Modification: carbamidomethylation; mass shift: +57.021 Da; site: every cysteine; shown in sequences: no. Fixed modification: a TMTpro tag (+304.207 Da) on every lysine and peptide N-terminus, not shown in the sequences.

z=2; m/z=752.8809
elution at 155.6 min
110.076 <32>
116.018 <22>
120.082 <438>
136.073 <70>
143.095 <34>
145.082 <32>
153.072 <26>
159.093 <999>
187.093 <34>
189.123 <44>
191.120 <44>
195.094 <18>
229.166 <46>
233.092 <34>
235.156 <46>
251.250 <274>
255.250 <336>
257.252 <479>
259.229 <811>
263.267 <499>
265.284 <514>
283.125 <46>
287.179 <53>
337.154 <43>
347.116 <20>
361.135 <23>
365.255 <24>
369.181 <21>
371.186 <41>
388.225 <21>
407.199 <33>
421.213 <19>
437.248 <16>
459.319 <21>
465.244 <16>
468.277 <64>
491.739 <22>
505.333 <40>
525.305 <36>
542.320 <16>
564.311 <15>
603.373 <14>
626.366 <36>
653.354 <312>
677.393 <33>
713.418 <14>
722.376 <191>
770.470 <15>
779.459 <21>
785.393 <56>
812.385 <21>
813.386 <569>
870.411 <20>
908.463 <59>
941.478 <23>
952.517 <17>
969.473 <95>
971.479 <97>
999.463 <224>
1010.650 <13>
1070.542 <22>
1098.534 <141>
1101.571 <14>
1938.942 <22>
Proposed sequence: YGQCWVFAAV
Reliability: 99%
Modifications: only the fixed ones
Error: -2.2 ppm
Explained intensity: 39%
Bond coverage: 6 of 9
Peptide ends: one end was not made by the enzyme
Stretches of unproven order: G2-Q3, F7-A8, A9-V10
Annotation: y(2) (189.123), b(1) (468.277), b(3) (653.354), b(4) (813.386), b(5) (999.463), b(6) (1098.534), a(4) (785.393), a(6) (1070.542), Imm-F (120.082), Imm-Y (136.073), Imm-W (159.093)

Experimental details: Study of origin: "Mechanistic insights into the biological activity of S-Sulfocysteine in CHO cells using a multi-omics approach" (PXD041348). The sample was sourced from Cricetulus griseus. Experimental condition: run type: fraction series; strain: CHO-K1 GS; material: cells; extract: tryptic peptides, high pH reversed-phase fraction; fraction: fraction 4. The digest was prepared with trypsin. Data were collected on timsTOF Pro.